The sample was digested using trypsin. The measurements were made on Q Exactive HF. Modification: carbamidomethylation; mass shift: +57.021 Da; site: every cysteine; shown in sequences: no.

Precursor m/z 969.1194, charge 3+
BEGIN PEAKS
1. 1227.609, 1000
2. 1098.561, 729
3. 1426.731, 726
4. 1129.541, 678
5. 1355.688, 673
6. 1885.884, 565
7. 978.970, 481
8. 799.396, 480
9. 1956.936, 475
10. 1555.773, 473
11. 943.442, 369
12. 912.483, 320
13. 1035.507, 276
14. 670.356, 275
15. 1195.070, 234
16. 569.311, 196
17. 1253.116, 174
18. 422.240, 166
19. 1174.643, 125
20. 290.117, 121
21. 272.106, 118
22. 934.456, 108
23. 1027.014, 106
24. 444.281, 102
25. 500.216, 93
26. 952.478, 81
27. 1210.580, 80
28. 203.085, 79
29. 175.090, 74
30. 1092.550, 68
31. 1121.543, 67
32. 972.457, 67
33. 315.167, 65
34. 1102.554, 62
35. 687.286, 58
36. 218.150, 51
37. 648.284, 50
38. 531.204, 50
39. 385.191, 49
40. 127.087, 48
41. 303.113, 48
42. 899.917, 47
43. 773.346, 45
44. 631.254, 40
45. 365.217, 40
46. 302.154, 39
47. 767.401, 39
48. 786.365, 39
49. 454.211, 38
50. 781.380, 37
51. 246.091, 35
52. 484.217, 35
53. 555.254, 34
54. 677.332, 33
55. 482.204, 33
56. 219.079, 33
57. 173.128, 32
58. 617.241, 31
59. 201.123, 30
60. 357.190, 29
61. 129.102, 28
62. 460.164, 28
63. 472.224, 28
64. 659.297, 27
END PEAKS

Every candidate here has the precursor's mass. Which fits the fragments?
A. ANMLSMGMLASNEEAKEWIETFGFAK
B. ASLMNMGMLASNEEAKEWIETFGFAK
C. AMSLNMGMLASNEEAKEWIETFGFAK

C: AMSLNMGMLASNEEAKEWIETFGFAK. b and y ions matched to peaks: 20 for A, 20 for B and 22 for C.

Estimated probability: 0.99
Fragment assignments:
- y1-H2O, 129.102
- a2, 175.090
- y2-NH3, 201.123
- b2, 203.085
- y2, 218.150
- int(MS), 219.079
- int(NM), 246.091
- b3-H2O, 272.106
- b3, 290.117
- int(GML), 302.154
- int(NMG), 303.113
- int(SLN), 315.167
- y3, 365.217
- b4-H2O, 385.191
- y4, 422.240
- int(SNEE), 460.164
- b5-NH3, 500.216
- y5, 569.311
- b6-NH3, 631.254
- b6, 648.284
- y6, 670.356
- b7-H2O, 687.286
- y7-H2O, 781.380
- y7, 799.396
- y8, 912.483
- y16-H2O++, 934.456
- y16++, 943.442
- y17++, 978.970
- y18++, 1035.507
- y9, 1098.561
- y20++, 1129.541
- y21++, 1195.070
- y10-NH3, 1210.580
- y10, 1227.609
- y11, 1355.688
- y12, 1426.731
- y13, 1555.773
- y16, 1885.884
- y17, 1956.936